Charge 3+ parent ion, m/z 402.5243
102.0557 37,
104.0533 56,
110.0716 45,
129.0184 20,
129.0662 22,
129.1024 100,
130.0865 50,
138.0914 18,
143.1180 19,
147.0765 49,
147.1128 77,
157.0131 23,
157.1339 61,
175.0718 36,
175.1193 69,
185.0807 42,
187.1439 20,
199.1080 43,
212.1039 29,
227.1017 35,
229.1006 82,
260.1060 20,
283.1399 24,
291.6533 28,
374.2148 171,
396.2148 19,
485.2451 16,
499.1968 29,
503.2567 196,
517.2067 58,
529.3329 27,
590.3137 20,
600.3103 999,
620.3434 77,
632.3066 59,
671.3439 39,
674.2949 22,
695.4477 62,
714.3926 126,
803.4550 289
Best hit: SSMGATAPEAQR
ID confidence: 0.99
Mods: none; Formula: C47H80N16O19S; Precursor mass error: +0.4 ppm; Cleavages seen: 6 of 11; Source protein: Protrudin (ZFYVE27, Q5T4F4); Species: Homo sapiens; Measured neutral mass: 1204.551 Da
Peak assignments:
102.0557 37 [imm. E],
104.0533 56 [imm. M],
110.0716 45 [?],
129.0184 20 [?],
129.0662 22 [internal-GA],
129.1024 100 [?],
130.0865 50 [?],
138.0914 18 [?],
143.1180 19 [?],
147.0765 49 [a2],
147.1128 77 [?],
157.0131 23 [?],
157.1339 61 [?],
175.0718 36 [b2],
175.1193 69 [y1],
185.0807 42 [?],
187.1439 20 [?],
199.1080 43 [internal-PE-CO],
212.1039 29 [?],
227.1017 35 [internal-PE],
229.1006 82 [?],
260.1060 20 [internal-MGA],
283.1399 24 [?],
291.6533 28 [y5-H2O++],
374.2148 171 [y3],
396.2148 19 [?],
485.2451 16 [y4-H2O],
499.1968 29 [?],
503.2567 196 [y4],
517.2067 58 [b6-H2O],
529.3329 27 [?],
590.3137 20 [?],
600.3103 999 [y5],
620.3434 77 [?],
632.3066 59 [?],
671.3439 39 [y6],
674.2949 22 [?],
695.4477 62 [?],
714.3926 126 [?],
803.4550 289 [?]

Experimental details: Source organism: Homo sapiens. Sample details: strain: HCT116; material: cells; treatment: DSP crosslinking; extract: immunoprecipitation, on-bead tryptic digest. Digestion protease: trypsin. Spectra were acquired on Q Exactive Plus. Note that fragments of known charge are reported as if singly charged.